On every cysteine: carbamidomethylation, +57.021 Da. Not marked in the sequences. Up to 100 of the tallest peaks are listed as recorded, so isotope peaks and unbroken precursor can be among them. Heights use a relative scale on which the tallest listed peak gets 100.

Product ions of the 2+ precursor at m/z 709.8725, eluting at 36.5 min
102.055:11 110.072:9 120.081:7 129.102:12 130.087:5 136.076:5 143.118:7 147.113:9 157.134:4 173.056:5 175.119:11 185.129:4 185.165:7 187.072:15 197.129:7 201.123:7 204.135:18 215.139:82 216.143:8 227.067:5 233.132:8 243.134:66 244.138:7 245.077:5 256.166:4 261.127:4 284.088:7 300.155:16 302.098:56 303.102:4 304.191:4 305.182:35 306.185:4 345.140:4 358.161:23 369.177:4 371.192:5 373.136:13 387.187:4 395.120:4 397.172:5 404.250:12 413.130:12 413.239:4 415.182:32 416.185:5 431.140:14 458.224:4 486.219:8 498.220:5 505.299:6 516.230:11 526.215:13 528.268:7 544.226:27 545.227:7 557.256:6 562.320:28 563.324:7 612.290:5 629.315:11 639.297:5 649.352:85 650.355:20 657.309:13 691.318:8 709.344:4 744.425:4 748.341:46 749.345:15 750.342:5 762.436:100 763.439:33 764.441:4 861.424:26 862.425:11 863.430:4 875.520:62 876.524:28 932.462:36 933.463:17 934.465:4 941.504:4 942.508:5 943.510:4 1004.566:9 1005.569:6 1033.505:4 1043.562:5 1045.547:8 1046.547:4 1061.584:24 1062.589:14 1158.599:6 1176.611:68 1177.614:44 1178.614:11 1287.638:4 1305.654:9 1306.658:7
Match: LEDGEIISGTVTGK
Reliability: firm, 99%
Mods: none
Calculated mass: 1417.7300 Da
Precursor mass error: +0.3 ppm
Bonds covered: 13 of 13
Cleavage: one end was not made by the enzyme
Fragment annotation: 147.11 -> y1, 204.14 -> y2, 305.18 -> y3, 404.25 -> y4, 505.30 -> y5, 562.32 -> y6, 649.35 -> y7, 762.44 -> y8, 875.52 -> y9, 1004.57 -> y10, 1061.58 -> y11, 1176.61 -> y12, 1305.65 -> y13, 243.13 -> b2, 358.16 -> b3, 415.18 -> b4, 544.23 -> b5, 657.31 -> b6, 129.10 -> y1-H2O, 130.09 -> y1-NH3, 744.43 -> y8-H2O, 1158.60 -> y12-H2O, 1287.64 -> y13-H2O, 397.17 -> b4-H2O, 526.22 -> b5-H2O, 639.30 -> b6-H2O, 215.14 -> a2, 387.19 -> a4, 516.23 -> a5, 629.32 -> a6, 173.06 -> internal DG, 187.07 -> internal GE, 201.12 -> internal IS, 227.07 -> internal ED-H2O, 245.08 -> internal ED, 284.09 -> internal EDG-H2O, 300.16 -> internal GEI, 302.10 -> internal EDG, 413.24 -> internal GEII, 431.14 -> internal EDGE, 102.06 -> imm E, 216.14 -> a2+i, 244.14 -> b2+i, 303.10 -> internal EDG+i, 306.19 -> y3+i, 416.19 -> b4+i, 545.23 -> b5+i, 563.32 -> y6+i, 650.36 -> y7+i, 763.44 -> y8+i, 764.44 -> y8+2i, 876.52 -> y9+i, 1005.57 -> y10+i, 1062.59 -> y11+i, 1177.61 -> y12+i, 1178.61 -> y12+2i, 1306.66 -> y13+i

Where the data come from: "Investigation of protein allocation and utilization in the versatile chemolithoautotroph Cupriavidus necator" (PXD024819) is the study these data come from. Taxon: Cupriavidus necator H16. Conditions of this sample: strain: H16 (DSM 428); genome: GCA_000009285.2; material: whole cells; setting: chemostat steady state; medium: minimal medium, ammonium limitation (fructose carbon source); dilution rate: 0.20 per hour. Proteins were digested with trypsin. MS2 spectra: HCD, acquired on Q Exactive HF.